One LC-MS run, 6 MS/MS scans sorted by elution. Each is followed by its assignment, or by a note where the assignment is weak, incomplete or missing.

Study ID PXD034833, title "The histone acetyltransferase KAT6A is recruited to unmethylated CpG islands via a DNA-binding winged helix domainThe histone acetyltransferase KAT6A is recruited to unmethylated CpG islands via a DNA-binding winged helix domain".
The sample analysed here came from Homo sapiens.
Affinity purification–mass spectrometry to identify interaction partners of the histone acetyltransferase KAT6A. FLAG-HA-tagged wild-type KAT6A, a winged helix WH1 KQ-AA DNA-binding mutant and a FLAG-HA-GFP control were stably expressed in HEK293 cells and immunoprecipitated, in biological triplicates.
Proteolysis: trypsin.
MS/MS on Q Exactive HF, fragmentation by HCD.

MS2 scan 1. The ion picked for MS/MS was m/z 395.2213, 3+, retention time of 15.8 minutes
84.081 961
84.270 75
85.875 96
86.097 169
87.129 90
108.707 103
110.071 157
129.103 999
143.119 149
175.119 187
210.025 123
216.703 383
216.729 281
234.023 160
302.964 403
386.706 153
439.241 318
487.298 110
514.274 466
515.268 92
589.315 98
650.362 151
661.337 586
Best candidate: no peptide assigned

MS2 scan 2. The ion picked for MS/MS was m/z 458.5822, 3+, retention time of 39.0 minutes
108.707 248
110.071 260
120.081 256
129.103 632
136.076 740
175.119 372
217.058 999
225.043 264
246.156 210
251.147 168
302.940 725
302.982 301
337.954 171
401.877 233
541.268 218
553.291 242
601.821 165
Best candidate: no confident match

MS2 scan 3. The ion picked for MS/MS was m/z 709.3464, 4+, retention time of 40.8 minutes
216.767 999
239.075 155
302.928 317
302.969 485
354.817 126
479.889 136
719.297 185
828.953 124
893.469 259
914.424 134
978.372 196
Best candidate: VTQQEKTPPPRPSPLEAGSDGC[Carbamidomethyl]EEPK [60%]; alternatively other [40%]
Identified fragments: 719.297 [y6+], 828.953 [b15++], 893.469 [b16++], 978.372 [y9+]

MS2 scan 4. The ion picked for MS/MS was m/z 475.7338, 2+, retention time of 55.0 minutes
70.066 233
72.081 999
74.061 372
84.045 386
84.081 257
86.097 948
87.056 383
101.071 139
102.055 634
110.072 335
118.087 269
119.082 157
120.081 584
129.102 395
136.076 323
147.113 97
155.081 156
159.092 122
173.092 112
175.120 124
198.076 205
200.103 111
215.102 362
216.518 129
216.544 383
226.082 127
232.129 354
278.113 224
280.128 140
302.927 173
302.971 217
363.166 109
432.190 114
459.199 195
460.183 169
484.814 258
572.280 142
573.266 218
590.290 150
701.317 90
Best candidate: QAYNLENV [90%]
Formula: C41H63N11O15
Matched intensity: 57%
Residues the ladder does not order: Q1-A2, N4-L5
Identified fragments: 72.081 [immonium V], 84.045 [immonium E-H2O], 86.097 [immonium L/I], 87.056 [immonium N], 101.071 [a1+], 102.055 [immonium E], 118.087 [y1+], 136.076 [immonium Y], 200.103 [b2+], 215.102 [y2-NH3+], 232.129 [y2+], 278.113 [int. YN], 363.166 [b3+], 459.199 [b4-H2O+], 460.183 [b4-NH3+], 572.280 [b5-H2O+], 573.266 [b5-NH3+], 590.290 [b5+], 701.317 [b6-H2O+]

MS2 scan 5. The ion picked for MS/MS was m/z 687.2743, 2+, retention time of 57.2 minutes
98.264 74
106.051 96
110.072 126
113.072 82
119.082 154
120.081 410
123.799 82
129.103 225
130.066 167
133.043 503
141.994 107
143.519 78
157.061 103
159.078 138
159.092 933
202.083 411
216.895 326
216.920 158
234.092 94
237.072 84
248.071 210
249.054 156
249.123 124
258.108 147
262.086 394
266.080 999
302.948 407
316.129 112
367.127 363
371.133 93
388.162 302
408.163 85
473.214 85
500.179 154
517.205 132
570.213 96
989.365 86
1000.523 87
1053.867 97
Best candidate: no peptide assigned

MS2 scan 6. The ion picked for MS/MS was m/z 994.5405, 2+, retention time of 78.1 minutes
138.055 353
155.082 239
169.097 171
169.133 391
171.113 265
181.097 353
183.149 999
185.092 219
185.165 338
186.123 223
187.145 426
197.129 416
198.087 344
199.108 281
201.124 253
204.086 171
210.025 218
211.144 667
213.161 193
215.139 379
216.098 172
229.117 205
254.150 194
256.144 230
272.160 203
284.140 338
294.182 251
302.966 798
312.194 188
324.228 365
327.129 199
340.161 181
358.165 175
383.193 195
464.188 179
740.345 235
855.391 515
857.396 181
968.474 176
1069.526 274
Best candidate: none found